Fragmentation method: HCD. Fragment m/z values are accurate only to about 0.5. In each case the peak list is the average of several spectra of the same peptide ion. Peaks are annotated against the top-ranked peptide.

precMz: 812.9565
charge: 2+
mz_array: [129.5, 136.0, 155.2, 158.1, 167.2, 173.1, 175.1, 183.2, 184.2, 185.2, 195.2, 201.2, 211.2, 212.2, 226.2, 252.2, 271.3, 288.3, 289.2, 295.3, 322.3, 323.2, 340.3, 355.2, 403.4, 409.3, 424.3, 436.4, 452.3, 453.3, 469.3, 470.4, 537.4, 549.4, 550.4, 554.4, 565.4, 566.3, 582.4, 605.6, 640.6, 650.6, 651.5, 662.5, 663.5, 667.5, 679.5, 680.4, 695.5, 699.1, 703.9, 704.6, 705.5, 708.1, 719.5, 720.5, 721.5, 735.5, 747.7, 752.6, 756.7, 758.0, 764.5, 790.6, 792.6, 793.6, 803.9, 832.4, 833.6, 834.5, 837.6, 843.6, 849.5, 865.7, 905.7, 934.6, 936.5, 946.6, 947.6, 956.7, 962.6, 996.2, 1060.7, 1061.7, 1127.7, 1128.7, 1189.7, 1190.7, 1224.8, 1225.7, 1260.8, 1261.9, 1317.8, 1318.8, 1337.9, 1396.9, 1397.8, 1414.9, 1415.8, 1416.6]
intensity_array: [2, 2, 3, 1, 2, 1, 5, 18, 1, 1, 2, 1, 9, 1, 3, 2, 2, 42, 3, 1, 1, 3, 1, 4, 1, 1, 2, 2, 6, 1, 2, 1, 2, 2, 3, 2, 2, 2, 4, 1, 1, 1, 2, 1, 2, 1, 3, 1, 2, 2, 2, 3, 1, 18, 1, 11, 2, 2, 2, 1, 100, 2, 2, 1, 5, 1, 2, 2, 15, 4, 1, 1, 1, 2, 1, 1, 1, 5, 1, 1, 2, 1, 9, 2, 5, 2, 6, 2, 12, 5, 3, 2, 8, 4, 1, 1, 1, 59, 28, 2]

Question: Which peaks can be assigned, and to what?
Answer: 756.7 [y14^2+]; 1414.9 [y13]; 288.3 [y2]; 1415.8 [y13 13C]; 183.2 [a2]; 708.1 [y13^2+]; 833.6 [y7]; 720.5 [y6]; 211.2 [b2]; 1060.7 [y9]; 1317.8 [y12]; 1189.7 [y10]; 175.1 [y1]; 946.6 [y8]; 792.6 [b8]; 834.5 [y7 13C]; 1318.8 [y12 13C]; 679.5 [b7]; 1260.8 [y11]; 550.4 [y4]; 962.6 [b10]; 721.5 [y6 13C]; 651.5 [a7]; 1061.7 [y9 13C]; 663.5 [y5]; 1190.7 [y10 13C]; 271.3 [y2-NH3]; 565.4 [b6]; 1261.9 [y11 13C]; 793.6 [b8 13C]; 947.6 [y8 13C]; 680.4 [b7 13C]

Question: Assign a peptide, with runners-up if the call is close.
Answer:
- LPPGAENILGIFDLR (firm)